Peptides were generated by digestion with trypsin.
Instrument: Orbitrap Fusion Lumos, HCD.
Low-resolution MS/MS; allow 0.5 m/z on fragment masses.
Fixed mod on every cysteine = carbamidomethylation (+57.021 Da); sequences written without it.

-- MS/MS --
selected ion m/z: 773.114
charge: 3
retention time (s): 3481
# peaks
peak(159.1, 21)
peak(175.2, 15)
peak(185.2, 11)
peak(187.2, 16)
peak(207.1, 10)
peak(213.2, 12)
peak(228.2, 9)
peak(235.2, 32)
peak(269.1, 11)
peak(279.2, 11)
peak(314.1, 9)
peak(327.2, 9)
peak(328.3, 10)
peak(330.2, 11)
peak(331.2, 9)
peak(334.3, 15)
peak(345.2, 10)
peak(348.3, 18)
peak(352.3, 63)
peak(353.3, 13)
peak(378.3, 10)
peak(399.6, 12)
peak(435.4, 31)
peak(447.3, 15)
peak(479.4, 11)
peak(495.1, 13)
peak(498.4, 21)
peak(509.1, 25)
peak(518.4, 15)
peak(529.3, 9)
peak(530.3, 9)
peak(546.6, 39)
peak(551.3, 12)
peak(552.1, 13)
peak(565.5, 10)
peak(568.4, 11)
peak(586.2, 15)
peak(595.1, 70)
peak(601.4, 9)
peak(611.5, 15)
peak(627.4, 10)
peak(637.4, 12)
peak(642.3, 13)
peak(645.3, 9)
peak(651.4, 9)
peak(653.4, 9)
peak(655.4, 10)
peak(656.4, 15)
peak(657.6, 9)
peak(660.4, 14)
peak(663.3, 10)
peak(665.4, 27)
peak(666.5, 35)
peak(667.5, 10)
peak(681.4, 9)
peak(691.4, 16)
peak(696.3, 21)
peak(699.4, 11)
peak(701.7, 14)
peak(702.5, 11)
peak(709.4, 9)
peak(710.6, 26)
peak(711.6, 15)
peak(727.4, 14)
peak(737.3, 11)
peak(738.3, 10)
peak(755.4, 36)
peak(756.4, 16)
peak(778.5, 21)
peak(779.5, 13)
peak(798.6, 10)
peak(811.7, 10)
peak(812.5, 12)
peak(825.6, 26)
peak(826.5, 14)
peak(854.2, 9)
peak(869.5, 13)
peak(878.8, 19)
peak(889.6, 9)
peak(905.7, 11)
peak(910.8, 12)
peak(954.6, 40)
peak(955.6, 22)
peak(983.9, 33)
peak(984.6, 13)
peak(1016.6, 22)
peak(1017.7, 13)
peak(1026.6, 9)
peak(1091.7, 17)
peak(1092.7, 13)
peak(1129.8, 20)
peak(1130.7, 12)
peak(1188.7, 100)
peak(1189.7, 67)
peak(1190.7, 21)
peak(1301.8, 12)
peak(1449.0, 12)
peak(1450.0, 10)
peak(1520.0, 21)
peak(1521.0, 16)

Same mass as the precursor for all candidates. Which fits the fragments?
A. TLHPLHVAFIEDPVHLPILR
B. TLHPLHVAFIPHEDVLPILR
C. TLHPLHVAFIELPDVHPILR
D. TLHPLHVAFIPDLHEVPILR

Option B: TLHPLHVAFIPHEDVLPILR. The counts of b and y ions that match are 24 for A, 28 for B, 22 for C and 24 for D.

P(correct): 99%
Peak annotations: y1 at 175.2; a2 at 187.2; b3-H2O at 334.3; b3 at 352.3; b3 13C at 353.3; b8++ at 435.4; y4 at 498.4; y9++ at 546.6; b10++ at 565.5; y10++ at 595.1; y5 at 611.5; y11++ at 651.4; b6-H2O at 681.4; b6 at 699.4; y6 at 710.6; y6 13C at 711.6; b7 at 798.6; y7 at 825.6; y7 13C at 826.5; b15++ at 854.2; b8 at 869.5; y15++ at 878.8; b16++ at 910.8; y8 at 954.6; y8 13C at 955.6; y17++ at 983.9; b9 at 1016.6; b9 13C at 1017.7; y9 at 1091.7; y9 13C at 1092.7; b10 at 1129.8; b10 13C at 1130.7; y10 at 1188.7; y10 13C at 1189.7; y11 at 1301.8; y12 at 1449.0; y12 13C at 1450.0; y13 at 1520.0; y13 13C at 1521.0